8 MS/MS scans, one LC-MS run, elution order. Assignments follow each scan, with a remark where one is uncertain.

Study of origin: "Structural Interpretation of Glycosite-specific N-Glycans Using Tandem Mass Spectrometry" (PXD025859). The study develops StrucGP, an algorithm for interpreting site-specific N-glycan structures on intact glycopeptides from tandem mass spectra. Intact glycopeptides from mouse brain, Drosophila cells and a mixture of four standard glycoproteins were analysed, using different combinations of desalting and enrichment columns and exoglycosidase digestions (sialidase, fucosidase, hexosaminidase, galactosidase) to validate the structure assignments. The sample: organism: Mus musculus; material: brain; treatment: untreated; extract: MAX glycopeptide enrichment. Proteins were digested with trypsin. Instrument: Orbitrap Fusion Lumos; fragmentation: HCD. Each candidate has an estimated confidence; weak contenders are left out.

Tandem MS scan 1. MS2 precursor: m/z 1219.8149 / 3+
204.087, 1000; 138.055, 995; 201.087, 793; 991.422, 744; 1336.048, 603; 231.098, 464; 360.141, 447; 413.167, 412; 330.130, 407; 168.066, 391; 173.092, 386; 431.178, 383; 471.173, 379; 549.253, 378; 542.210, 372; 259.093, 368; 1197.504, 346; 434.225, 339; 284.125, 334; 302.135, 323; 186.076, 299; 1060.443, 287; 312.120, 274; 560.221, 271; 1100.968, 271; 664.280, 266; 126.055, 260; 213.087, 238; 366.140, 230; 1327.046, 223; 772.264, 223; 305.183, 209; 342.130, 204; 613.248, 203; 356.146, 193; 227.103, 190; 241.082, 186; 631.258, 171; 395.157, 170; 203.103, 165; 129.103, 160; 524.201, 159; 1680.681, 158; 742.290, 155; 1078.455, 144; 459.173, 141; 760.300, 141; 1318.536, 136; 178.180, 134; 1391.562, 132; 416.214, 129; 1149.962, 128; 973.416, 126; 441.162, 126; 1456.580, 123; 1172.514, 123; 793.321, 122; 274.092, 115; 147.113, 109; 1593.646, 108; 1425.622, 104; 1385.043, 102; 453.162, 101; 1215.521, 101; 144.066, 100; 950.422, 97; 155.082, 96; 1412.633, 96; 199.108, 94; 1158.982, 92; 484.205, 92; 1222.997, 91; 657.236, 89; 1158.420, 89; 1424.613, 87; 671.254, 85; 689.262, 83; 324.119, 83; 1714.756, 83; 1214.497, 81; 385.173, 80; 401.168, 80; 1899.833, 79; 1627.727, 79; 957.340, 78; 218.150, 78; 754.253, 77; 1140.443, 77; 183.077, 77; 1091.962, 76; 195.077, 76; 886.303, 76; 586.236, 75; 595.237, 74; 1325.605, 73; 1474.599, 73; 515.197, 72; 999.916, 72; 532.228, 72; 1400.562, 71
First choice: AETEEAEEPEEDGEDNASGSASKHS[+79.9663]PTEDDESAK
How sure: favoured
Not ruled out: AETEEAEEPEEDGEDNASGSAS[+79.9663]KHSPTEDDESAK (outside chance)
The fragments leave the site open.
Protein match: Microtubule-associated protein 1B (Map1b, P14873)
Peak identities, assuming the first: y1-H2O (129.103); y1 (147.113); a2 (173.092); b2-H2O (183.077); int(PT) (199.108); b2 (201.087); int(ET-CO) (203.103); int(ET-H2O) (213.087); y2 (218.150); int(EP) (227.103); int(ET) (231.098); int(EE-H2O) (241.082); int(EE) (259.093); b3-H2O (284.125); b3 (302.135); y3 (305.183); int(EEA-H2O) (312.120); int(EEA) (330.130); int(ETE-H2O) (342.130); int(EEP) (356.146); int(ETE) (360.141); b4-H2O (413.167); y4-H2O (416.214); b4 (431.178); y4 (434.225); int(EEAE) (459.173); int(PEED) (471.173); y5-NH3 (532.228); b5-H2O (542.210); y5 (549.253); b5 (560.221); b6-H2O (613.248); b6 (631.258); int(PEEDGE) (657.236); y6 (664.280); b7-H2O (742.290); b7 (760.300); y7 (793.321); y19-H3PO4++ (950.422); y9-H2O (973.416); y9 (991.422); y10-H3PO4 (1060.443); y22-H3PO4++ (1100.968); y22++ (1149.962); y10 (1158.420); y11-H3PO4 (1197.504); y24-H3PO4++ (1222.997); y12-H3PO4 (1325.605); y26-H3PO4++ (1336.048); y26++ (1385.043); y27-H3PO4++ (1400.562); y13-H3PO4 (1412.633); y16-H3PO4 (1627.727); y17-H3PO4 (1714.756); y19-H3PO4 (1899.833)

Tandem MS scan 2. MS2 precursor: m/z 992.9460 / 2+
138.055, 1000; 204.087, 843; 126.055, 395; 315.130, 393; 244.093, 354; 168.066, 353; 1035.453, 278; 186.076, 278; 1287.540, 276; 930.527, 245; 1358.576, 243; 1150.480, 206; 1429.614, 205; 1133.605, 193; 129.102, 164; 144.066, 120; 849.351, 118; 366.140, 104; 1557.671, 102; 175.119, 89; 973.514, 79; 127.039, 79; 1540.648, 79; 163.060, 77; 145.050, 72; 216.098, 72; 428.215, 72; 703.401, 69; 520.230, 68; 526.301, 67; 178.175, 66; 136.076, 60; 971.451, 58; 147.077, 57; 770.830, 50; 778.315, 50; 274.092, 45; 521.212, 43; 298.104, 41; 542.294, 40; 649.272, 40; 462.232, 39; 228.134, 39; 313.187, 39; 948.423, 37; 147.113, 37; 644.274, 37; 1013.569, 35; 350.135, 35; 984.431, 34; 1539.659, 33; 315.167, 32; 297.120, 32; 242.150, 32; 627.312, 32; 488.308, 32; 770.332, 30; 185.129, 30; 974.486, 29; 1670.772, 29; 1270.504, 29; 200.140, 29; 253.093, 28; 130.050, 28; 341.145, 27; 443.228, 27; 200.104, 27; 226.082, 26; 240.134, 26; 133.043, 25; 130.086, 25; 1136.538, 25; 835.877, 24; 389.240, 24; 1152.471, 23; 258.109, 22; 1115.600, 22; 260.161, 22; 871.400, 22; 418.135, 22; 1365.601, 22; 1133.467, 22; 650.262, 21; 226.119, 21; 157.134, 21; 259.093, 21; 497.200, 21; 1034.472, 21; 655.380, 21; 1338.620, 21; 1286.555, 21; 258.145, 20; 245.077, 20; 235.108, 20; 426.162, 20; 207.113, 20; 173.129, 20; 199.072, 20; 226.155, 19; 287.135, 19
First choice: NEAIQAAHDSVAQ[+0.9840]EGQC[+57.0215]R
How sure: probable
Not ruled out: NEAIQAAHDSVAQEGQ[+0.9840]C[+57.0215]R (outside chance)
The fragments leave the site open.
Protein match: Ubiquitin carboxyl-terminal hydrolase isozyme L1 (Uchl1, Q9R0P9)
Peak identities, assuming the first: C(cam) immonium (133.043); y1 (175.119); a2 (216.098); b2-H2O (226.082); int(SVA-H2O) (240.134); b2 (244.093); int(SVA) (258.145); a3 (287.135); b3-H2O (297.120); b3-NH3 (298.104); int(AIQ) (313.187); b3 (315.130); b4 (428.215); y4 (520.230); b6 (627.312); y11++ (644.274); y5 (649.272); y14-H2O++ (770.332); y14-NH3++ (770.830); y6 (778.315); y15++ (835.877); y7 (849.351); y16++ (871.400); y8 (948.423); prec-NH3++ (984.431); y9 (1035.453); b11 (1136.538); y10 (1150.480); y11-NH3 (1270.504); y11 (1287.540); y12 (1358.576); y13 (1429.614); y14-H2O (1539.659); y14-NH3 (1540.648); y14 (1557.671)

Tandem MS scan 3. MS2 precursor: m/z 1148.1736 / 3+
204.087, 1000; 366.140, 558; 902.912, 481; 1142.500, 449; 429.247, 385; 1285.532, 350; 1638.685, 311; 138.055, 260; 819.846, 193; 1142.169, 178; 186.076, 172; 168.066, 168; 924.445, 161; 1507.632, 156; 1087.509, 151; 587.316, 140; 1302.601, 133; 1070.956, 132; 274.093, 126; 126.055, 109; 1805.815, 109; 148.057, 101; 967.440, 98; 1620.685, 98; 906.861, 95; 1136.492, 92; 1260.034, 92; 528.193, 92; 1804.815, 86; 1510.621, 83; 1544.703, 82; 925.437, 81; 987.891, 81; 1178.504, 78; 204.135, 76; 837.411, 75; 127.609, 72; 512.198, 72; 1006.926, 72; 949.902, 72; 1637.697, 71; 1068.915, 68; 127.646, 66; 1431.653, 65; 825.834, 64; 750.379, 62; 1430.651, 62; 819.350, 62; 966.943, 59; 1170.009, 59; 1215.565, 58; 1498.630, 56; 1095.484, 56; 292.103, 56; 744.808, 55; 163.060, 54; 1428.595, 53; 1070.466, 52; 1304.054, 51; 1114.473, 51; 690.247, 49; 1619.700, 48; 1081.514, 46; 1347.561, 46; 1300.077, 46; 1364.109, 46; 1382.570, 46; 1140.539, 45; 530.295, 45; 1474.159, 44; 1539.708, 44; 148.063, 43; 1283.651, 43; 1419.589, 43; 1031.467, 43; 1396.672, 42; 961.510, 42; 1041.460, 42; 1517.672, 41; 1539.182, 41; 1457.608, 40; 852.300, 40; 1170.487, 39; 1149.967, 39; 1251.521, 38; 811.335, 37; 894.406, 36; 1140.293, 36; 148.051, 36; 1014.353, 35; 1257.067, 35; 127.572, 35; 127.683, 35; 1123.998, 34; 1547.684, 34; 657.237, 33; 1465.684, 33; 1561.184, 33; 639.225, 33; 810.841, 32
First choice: ASYSSGYQSHQGQ[+0.9840]QQPYNQSQYSSYGTPQGK
How sure: uncertain
Not ruled out: ASYSSGYQSHQ[+0.9840]GQQQPYNQSQYSSYGTPQGK (outside chance); ASYSSGYQSHQGQQ[+0.9840]QPYNQSQYSSYGTPQGK (outside chance)
The fragments leave the site open.
Protein match: Interleukin enhancer-binding factor 3 (Ilf3, Q9Z1X4)
Peak identities, assuming the first: y2 (204.135); y4 (429.247); y5 (530.295); y6 (587.316); y7 (750.379); b15-H2O++ (810.841); b15-NH3++ (811.335); b15++ (819.846); y8 (837.411); y16-NH3++ (894.406); y16++ (902.912); y9 (924.445); b17++ (949.902); y17++ (966.943); y17++ isotope (967.440); b18++ (1006.926); b19++ (1070.956); y10 (1087.509); y19++ (1095.484); b20++ (1114.473); y20++ (1123.998); prec-H2O+++ (1142.169); prec-NH3+++ (1142.500); b21++ (1178.504); y11 (1215.565); b22-NH3++ (1251.521); b22++ (1260.034); y23++ (1300.077); y12 (1302.601); y24++ (1364.109); b13 (1382.570); b25-H2O++ (1419.589); b25++ (1428.595); y13 (1430.651); y13 isotope (1431.653); y26++ (1474.159); b27-H2O++ (1498.630); b27++ (1507.632); b14 (1510.621); y27++ (1517.672); y14 (1544.703); y28++ (1561.184); b15-H2O (1620.685); b15 (1638.685); y16 (1804.815); y16 isotope (1805.815)

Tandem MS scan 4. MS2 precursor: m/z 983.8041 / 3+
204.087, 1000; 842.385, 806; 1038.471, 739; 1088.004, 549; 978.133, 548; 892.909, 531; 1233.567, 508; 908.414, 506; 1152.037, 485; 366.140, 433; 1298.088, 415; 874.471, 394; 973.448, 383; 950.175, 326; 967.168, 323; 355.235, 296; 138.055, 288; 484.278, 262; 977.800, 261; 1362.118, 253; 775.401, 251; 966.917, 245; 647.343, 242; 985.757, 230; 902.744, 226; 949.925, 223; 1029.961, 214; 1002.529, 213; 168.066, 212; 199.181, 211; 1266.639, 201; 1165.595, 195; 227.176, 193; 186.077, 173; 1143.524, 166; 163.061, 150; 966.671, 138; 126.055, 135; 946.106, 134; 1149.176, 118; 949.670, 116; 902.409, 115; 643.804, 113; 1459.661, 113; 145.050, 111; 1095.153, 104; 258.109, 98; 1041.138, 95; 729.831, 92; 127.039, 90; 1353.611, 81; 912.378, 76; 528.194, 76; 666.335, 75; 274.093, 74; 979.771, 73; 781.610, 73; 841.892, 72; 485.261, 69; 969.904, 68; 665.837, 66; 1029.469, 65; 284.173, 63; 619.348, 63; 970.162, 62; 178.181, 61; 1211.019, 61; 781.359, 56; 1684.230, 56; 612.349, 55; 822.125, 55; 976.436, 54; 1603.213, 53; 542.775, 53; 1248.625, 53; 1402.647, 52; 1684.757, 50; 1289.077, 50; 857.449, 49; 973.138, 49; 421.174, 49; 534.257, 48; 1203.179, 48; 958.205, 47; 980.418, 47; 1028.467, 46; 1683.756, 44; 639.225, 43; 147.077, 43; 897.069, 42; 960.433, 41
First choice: ILQEYQVQYTPQGDSDDGKGN[+0.9840]QTVHK
How sure: probable
Protein match: Glutaminase kidney isoform, mitochondrial (Gls, D3Z7P3)
Peak identities: a2 (199.181); b2 (227.176); int(QE) (258.109); y2 (284.173); b3 (355.235); int(QEY) (421.174); b4 (484.278); y9++ (485.261); y10-NH3++ (534.257); y10++ (542.775); y5 (612.349); a5 (619.348); y12++ (643.804); b5 (647.343); y14++ (729.831); b6 (775.401); y16++ (842.385); b7-NH3 (857.449); b7 (874.471); y17++ (892.909); y24+++ (908.414); y25+++ (946.106); prec-H2O+++ (977.800); prec-NH3+++ (978.133); b8 (1002.529); y19-H2O++ (1029.469); y19-NH3++ (1029.961); y19++ (1038.471); y20++ (1088.004); y21-NH3++ (1143.524); y21++ (1152.037); b9 (1165.595); b22++ (1233.567); b10-H2O (1248.625); b10 (1266.639); y23-H2O++ (1289.077); y23++ (1298.088); y24-NH3++ (1353.611); y24++ (1362.118); y16 (1683.756); y16 isotope (1684.757)

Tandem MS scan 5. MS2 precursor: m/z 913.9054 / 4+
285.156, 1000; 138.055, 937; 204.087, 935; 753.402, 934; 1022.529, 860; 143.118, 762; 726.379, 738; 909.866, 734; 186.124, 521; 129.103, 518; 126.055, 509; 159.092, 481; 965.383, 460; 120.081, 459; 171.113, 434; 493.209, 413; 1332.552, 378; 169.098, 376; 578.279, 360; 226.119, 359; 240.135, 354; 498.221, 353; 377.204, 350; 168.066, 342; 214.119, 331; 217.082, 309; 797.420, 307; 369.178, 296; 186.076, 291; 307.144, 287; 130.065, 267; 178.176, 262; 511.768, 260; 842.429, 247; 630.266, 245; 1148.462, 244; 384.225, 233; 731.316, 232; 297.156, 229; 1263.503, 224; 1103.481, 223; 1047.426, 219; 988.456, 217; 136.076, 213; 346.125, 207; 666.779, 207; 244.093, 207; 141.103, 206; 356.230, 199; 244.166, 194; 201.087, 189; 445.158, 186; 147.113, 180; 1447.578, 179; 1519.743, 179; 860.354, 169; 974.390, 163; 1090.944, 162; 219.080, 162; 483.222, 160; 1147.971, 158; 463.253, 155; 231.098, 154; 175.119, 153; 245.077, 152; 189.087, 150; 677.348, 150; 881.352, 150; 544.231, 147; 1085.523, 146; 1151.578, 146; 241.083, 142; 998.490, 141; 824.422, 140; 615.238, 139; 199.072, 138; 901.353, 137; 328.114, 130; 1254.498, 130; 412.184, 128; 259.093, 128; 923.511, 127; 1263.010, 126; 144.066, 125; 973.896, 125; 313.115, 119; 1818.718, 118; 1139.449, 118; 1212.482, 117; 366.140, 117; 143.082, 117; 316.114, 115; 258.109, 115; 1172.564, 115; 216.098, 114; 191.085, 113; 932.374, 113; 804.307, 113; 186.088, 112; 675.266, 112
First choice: AEDEVMEGAQGGEDAATGDSAAAPAAEEPQAPAENAPK
How sure: probable
Protein match: Nucleosome assembly protein 1-like 5 (Nap1l5, Q9JJF0)
Peak identities: y1-H2O (129.103); y1 (147.113); b2 (201.087); y2 (244.166); b3 (316.114); b4 (445.158); y10++ (511.768); b5 (544.231); b6 (675.266); y7 (726.379); y8 (797.420); b7 (804.307); b9 (932.374); y10 (1022.529); y11 (1151.578); y15 (1519.743)

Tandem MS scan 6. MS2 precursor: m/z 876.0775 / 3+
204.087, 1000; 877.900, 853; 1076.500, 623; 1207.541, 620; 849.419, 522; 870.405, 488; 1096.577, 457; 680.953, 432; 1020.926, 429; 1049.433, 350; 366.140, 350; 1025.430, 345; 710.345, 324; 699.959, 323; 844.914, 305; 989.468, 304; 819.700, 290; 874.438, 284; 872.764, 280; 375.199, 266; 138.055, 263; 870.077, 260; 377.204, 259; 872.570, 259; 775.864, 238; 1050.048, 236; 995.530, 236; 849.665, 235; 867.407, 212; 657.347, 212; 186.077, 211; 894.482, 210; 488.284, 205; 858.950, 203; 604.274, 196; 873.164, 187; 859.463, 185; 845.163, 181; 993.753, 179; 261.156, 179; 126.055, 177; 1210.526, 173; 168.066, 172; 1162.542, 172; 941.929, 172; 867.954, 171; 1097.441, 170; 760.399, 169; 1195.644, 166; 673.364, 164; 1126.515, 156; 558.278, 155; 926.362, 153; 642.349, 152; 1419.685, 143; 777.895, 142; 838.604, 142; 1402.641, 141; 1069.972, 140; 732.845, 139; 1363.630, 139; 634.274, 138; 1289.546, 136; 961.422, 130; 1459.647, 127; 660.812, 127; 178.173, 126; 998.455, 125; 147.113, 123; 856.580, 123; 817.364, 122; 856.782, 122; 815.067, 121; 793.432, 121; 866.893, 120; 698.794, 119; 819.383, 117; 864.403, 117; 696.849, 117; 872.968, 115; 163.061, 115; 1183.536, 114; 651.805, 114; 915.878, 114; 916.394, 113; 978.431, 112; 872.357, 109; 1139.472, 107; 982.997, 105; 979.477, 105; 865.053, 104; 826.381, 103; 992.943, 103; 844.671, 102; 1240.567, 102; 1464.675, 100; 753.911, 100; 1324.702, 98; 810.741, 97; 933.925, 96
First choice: EKN[+0.9840]GLVSSC[+57.0215]SVTGVMSDNSGQLNNK
How sure: probable
Peak identities: y1 (147.113); y2 (261.156); y3 (375.199); y4 (488.284); y11++ (604.274); b6 (642.349); b13-H2O++ (651.805); b13++ (660.812); y6 (673.364); b14++ (710.345); y14++ (732.845); y7 (760.399); b15++ (775.864); b16++ (819.383); prec-H2O+++ (870.077); prec-NH3+++ (870.405); y8 (874.438); b18++ (933.925); y9 (989.468); y19++ (992.943); b21++ (1069.972); y10 (1076.500); b22++ (1126.515); b11 (1162.542); b23++ (1183.536); y11 (1207.541); b24++ (1240.567); y13 (1363.630); b14 (1419.685); y14 (1464.675)

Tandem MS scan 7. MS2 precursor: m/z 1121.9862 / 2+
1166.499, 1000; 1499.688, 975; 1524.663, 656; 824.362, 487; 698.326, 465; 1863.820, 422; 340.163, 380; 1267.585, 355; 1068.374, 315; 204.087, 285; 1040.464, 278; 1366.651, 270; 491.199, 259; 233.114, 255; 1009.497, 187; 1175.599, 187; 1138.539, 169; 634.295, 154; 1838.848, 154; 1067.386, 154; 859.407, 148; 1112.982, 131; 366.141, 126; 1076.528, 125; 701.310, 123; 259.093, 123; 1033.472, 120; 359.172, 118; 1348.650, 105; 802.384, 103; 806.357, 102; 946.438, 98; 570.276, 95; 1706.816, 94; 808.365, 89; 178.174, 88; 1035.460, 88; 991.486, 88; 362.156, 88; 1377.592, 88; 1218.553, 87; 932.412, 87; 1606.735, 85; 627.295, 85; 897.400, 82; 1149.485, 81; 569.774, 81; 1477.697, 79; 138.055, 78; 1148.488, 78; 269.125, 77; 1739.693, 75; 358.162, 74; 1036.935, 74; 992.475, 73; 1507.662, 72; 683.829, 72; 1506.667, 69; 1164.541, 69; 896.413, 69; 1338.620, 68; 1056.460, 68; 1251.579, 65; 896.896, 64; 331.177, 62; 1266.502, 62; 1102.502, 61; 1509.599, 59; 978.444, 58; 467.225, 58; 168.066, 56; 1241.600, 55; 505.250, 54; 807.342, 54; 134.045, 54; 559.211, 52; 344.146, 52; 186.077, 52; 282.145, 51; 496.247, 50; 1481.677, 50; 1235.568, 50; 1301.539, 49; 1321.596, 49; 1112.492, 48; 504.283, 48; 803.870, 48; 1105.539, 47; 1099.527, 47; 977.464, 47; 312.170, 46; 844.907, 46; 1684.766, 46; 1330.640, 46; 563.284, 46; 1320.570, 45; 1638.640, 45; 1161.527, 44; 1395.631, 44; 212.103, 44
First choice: LYQSAGGM[+15.9949]PGGMPGGFPGGGAPPS[+79.9663]
How sure: uncertain
Peak identities: int(PGG) (212.103); int(PGGG) (269.125); y3-H3PO4 (282.145); int(PGGGA) (340.163); int(PGGF) (359.172); y6-H3PO4 (467.225); b5 (563.284); b8-H2O (806.357); b8-NH3 (807.342); b8 (824.362); b10 (978.444); b11 (1035.460); b12-CH4SO (1102.502); b12-H2O (1148.488); b12-H2O isotope (1149.485); b12 (1166.499); b14 (1320.570); y16-H3PO4 (1321.596); b15 (1377.592); b16 (1524.663); b21 (1863.820)

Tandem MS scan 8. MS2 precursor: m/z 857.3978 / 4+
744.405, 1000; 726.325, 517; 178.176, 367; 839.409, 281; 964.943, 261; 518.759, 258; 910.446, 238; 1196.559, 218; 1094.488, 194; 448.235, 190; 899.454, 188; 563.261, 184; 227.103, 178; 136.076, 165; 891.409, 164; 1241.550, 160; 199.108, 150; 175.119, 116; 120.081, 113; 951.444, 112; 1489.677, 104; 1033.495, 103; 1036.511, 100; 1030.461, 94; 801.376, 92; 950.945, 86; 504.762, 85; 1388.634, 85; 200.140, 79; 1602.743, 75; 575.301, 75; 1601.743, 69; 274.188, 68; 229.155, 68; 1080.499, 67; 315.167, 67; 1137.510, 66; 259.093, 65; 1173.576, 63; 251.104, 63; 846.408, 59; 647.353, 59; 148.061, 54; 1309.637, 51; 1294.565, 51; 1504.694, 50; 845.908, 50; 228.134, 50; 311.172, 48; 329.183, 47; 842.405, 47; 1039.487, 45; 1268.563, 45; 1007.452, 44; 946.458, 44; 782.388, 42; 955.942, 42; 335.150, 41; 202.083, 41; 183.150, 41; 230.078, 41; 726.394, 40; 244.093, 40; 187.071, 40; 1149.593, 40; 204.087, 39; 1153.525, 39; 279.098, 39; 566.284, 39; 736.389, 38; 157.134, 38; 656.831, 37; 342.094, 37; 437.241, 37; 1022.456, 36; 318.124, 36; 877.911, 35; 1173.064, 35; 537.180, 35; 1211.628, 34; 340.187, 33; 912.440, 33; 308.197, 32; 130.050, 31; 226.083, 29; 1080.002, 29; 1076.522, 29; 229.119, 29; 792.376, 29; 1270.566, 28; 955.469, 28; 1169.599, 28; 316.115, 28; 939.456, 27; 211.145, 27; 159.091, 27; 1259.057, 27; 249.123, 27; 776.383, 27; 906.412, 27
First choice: AAQFAT[+79.9663]ADPEPPLEELGYHIYSSDPPFEVR
How sure: favoured
Not ruled out: AAQFATADPEPPLEELGY[+79.9663]HIYSSDPPFEVR (outside chance)
The fragments leave the site open.
Peak identities, assuming the first: F immonium (120.081); Y immonium (136.076); y1 (175.119); y2 (274.188); int(PPL) (308.197); int(PLE) (340.187); int(EPPL) (437.241); int(PPLEE) (566.284); y5 (647.353); y6-H2O (726.394); y6 (744.405); y20+++ (782.388); y7-NH3 (842.405); y8 (946.458); y9 (1033.495); y10 (1196.559); y11 (1309.637)